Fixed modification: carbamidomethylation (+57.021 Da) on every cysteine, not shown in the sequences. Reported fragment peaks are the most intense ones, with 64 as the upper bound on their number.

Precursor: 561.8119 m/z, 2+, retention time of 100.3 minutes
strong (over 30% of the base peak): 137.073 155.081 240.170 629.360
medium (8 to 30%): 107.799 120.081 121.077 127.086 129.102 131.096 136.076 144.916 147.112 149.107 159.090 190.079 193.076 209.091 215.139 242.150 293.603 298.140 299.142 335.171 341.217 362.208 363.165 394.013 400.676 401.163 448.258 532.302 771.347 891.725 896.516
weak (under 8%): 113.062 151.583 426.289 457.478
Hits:
- EPGPLPGINTK [0.65]
- EPGPLPGLNTK [0.35]
Fragment annotation for the first candidate:
| m/z | ion |
|---|---|
| 629.360 | y6 |
| 363.165 | b4-H2O |
| 209.091 | b2-H2O |
| 147.112 | y1 |
| 129.102 | y1-H2O |
| 896.516 | y9 |
| 532.302 | y5 |
| 362.208 | y3 |

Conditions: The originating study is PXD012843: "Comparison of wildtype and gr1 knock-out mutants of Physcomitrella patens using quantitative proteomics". Origin (species): Physcomitrium patens. Sample details: material: protonema; treatment: high light; time: 1 h; mixed genotypes: wild type background (plastid roGFP2 sensor line) and gr1 knockout. Proteins were cut into peptides with trypsin. For these measurements the instrument was Q Exactive and fragmentation was done by HCD.